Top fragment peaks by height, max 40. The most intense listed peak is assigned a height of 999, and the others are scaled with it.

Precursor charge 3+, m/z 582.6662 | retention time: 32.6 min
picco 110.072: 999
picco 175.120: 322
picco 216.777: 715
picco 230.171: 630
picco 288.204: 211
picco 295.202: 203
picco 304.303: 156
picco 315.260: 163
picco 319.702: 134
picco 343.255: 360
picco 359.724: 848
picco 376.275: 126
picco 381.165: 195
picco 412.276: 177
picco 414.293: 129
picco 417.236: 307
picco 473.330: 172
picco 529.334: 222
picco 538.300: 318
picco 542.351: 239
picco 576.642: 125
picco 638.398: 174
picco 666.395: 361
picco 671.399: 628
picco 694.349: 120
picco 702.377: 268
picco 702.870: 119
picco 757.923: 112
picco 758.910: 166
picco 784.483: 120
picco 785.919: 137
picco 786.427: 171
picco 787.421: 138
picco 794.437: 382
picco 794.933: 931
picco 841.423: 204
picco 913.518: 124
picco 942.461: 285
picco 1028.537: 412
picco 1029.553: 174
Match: [+229.1629]-LAQELEDEK[+229.1629]GR
P(correct): 99%
Cleavages seen: 10 of 10 | Organism: Rattus norvegicus | Stretches of unproven order: none
What each peak is: y(1) at 175.120 | whole tag at 230.171 | y(3)^2 at 295.202 | a(1) at 315.260 | b(1) at 343.255 | y(4)^2 at 359.724 | b(2) at 414.293 | y(5)^2 at 417.236 | y(7)^2 at 538.300 | b(3) at 542.351 | b(4) at 671.399 | y(10)^2 at 702.377 | b(9)^2 at 757.923 | b(5) at 784.483 | b(10)^2 at 786.427 | b(6) at 913.518 | b(7) at 1028.537

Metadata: The sample was sourced from Rattus norvegicus. Protease used: trypsin. The peptide ions were fragmented by HCD; the mass spectrometer was Q Exactive HF.